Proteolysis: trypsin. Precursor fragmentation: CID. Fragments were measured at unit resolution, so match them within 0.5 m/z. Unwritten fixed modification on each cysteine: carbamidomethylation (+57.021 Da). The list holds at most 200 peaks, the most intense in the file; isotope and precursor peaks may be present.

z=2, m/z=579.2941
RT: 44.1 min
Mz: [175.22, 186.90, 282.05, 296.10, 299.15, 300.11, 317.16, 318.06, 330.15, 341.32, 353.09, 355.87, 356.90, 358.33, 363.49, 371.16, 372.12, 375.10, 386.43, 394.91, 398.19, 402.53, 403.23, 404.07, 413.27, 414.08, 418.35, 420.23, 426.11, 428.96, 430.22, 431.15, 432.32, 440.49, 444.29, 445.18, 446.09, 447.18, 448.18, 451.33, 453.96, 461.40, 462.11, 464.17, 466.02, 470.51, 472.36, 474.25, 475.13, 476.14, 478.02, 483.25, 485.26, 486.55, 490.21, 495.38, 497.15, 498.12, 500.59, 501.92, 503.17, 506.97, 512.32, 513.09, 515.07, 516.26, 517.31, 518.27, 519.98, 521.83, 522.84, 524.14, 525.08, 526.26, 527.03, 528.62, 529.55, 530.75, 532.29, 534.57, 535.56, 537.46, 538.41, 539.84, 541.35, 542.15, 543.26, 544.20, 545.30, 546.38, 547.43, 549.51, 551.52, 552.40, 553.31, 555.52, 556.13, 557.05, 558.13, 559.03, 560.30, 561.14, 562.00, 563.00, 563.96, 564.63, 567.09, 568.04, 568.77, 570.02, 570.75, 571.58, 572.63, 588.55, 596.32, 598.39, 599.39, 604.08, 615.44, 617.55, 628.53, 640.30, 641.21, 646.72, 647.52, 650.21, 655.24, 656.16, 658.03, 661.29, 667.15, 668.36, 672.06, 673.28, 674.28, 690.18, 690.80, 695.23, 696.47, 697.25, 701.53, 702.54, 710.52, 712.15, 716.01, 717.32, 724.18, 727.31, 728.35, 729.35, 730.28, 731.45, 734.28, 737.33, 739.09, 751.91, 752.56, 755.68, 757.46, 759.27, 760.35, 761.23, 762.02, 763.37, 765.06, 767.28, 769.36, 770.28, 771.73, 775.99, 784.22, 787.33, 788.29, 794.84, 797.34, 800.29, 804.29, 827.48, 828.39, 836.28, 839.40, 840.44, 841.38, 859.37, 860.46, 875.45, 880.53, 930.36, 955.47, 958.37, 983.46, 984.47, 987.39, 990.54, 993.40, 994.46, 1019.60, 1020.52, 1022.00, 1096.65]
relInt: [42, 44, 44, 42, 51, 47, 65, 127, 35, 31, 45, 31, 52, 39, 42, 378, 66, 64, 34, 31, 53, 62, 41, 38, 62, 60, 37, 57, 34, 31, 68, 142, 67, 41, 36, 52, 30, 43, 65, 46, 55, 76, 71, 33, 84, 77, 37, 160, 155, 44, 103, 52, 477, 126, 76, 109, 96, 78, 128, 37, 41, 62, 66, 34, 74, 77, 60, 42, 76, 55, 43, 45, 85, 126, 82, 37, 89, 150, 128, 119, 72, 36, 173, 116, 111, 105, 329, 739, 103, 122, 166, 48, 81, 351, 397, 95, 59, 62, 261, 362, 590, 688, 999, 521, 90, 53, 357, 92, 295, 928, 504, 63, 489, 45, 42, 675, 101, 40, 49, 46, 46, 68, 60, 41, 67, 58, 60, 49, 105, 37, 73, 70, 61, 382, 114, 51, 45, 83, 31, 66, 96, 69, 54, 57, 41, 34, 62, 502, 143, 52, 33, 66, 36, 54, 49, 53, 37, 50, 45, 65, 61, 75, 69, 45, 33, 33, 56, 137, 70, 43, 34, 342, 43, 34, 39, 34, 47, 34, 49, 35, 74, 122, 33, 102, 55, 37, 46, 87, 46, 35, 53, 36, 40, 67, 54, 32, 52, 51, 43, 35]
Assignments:
371.16 y3+ +PVR
485.26 y4+ +N
598.39 y5+ +I
727.31 y6+ +E
840.44 y7+ +L
318.06 b3+ +DSD
431.15 b4+ +L
560.30 b5+ +E
673.28 b6+ +I
787.33 b7+ +N
983.46 b9+ +PV
655.24 b6-H2O+
769.36 b7-H2O+
770.28 b7-NH3+
570.02 precursor-H2O++
372.12 y3+ 13C
599.39 y5+ 13C
674.28 b6+ 13C
728.35 y6+ 13C
788.29 b7+ 13C
841.38 y7+ 13C
984.47 b9+ 13C
Top candidate: DSDLEINPVR
Probability correct: 99%
Theoretical neutral mass: 1156.5724 Da; Backbone bonds with an ion: 6 of 9; Residues whose order the peaks leave open: D1-D3, P8-V9